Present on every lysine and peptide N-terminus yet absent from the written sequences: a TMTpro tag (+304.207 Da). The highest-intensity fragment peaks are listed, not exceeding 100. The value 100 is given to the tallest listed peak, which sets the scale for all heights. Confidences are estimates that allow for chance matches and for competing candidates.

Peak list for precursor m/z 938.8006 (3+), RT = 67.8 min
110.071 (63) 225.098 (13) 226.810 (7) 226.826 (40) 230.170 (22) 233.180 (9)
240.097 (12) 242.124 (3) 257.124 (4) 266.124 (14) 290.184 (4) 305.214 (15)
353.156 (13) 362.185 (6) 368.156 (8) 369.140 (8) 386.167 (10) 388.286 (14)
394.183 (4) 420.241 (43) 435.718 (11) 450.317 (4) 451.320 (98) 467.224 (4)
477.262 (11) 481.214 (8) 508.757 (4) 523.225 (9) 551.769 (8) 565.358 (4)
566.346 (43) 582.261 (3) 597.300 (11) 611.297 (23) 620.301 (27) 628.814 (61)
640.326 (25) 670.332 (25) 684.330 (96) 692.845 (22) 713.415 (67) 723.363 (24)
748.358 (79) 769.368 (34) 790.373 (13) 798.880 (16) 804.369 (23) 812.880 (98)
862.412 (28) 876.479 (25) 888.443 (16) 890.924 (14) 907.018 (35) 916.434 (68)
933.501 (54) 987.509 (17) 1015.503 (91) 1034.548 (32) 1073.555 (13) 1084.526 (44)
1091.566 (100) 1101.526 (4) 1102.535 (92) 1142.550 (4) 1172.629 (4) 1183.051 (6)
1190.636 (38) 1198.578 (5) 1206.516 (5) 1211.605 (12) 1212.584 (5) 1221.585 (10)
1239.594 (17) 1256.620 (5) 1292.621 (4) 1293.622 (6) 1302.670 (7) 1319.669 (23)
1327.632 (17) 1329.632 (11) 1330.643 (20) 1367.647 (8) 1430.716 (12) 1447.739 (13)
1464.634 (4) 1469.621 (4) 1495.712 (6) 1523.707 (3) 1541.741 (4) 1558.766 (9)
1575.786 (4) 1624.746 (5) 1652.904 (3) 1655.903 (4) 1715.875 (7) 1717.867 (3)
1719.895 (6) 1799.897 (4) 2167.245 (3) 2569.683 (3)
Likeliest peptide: DGYT[+27.9949]FVSHQQEVGTGYFDK
Confidence in the match: good, 85%
Also possible: none
Modified residues: formylation on T4; Elemental formula: C115[13C]14H186N26[15N]4O40; Theoretical neutral mass: 2813.3794 Da; Mass error: +0.2 ppm; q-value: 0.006; Measured neutral mass: 2813.380 Da
Ion assignments:
110.071  Imm-H
225.098  int. SH
257.124  int. QQ
266.124  int. HQ
305.214  whole tag
353.156  int. SHQ
368.156  int. QQE-H2O
386.167  int. QQE
394.183  int. HQQ
420.241  b1
451.320  y1
477.262  b2
481.214  int. SHQQ
523.225  int. HQQE
566.346  y2
611.297  b8-H2O^2+
620.301  b8^2+
640.326  b3
684.330  b9^2+
713.415  y3
748.358  b10^2+
769.368  b4
804.369  b11-NH3^2+
812.880  b11^2+
862.412  b12^2+
876.479  y4
888.443  a5
890.924  b13^2+
916.434  b5
933.501  y5
987.509  a6
1015.503  b6
1034.548  y6
1073.555  y7-H2O
1084.526  b7-H2O
1091.566  y7
1102.535  b7
1172.629  y8-H2O
1190.636  y8
1211.605  a8
1221.585  b8-H2O
1239.594  b8
1319.669  y9
1367.647  b9
1430.716  y10-NH3
1447.739  y10
1495.712  b10
1558.766  y11-NH3
1575.786  y11
1624.746  b11
1799.897  y13

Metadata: Protease used: trypsin. Acquired on Orbitrap Fusion Lumos.